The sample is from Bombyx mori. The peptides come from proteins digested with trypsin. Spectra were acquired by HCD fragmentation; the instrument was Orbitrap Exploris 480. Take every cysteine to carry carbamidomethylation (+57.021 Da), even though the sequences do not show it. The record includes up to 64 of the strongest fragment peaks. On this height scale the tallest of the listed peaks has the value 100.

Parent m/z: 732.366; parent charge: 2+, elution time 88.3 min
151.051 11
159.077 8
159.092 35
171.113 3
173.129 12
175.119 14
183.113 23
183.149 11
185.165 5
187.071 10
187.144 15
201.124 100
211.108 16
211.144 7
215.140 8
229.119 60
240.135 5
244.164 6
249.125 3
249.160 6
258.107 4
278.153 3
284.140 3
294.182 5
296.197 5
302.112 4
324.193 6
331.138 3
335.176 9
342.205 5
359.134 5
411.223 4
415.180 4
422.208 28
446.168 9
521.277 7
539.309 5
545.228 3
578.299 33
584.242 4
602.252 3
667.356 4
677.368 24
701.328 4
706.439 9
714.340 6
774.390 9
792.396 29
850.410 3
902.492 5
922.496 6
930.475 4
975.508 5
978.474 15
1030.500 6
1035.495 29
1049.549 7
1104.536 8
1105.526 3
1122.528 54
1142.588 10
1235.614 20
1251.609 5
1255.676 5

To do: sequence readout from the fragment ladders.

The 2+ precursor at m/z 732.366 corresponds to a neutral mass of 1462.717 Da.

y ions, from the C-terminus, starting at water plus a proton (19.018):
y2 278.153: +259.135 = tentatively K + M, order unknown
y3 335.176: +57.023 = G
y4 422.208: +87.032 = S
y5 521.277: +99.069 = V
y6 578.299: +57.022 = G
y7 677.368: +99.069 = V
y8 792.396: +115.028 = D
y9 978.474: +186.078 = W
y10 1035.495: +57.021 = G
y11 1122.528: +87.033 = S
y12 1235.614: +113.086 = L/I
Between the last y ion and the whole peptide (MH+): 228.11 = tentatively D + L/I, or E + V, or M + P, order unknown

b ladder, read from the N-terminal end, beginning with a proton (1.007):
b2 229.119: +228.112 = tentatively D + L/I, or E + V, or M + P, order unknown
b3 342.205: +113.086 = L/I

From these steps alone: <228.112>LSGWDVGVSG<259.135>. L stands for leucine or isoleucine, which have the same mass.

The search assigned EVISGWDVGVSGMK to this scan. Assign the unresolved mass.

The gap of 228.112 is EV, calculated 228.111.
The gap of 259.135 is MK, calculated 259.135.
The whole peptide comes to 1462.713 Da, against 1462.717 measured.

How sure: high
Peak assignments: 278.15 = y2 | 335.18 = y3 | 422.21 = y4 | 521.28 = y5 | 578.30 = y6 | 677.37 = y7 | 792.40 = y8 | 978.47 = y9 | 1035.50 = y10 | 1122.53 = y11 | 1235.61 = y12 | 229.12 = b2 | 342.21 = b3 | 774.39 = y8-H2O | 211.11 = b2-H2O | 324.19 = b3-H2O | 411.22 = b4-H2O | 201.12 = a2 | 302.11 = int(WD) | 331.14 = int(SGW) | 359.13 = int(GWD) | 446.17 = int(SGWD) | 159.09 = imm. W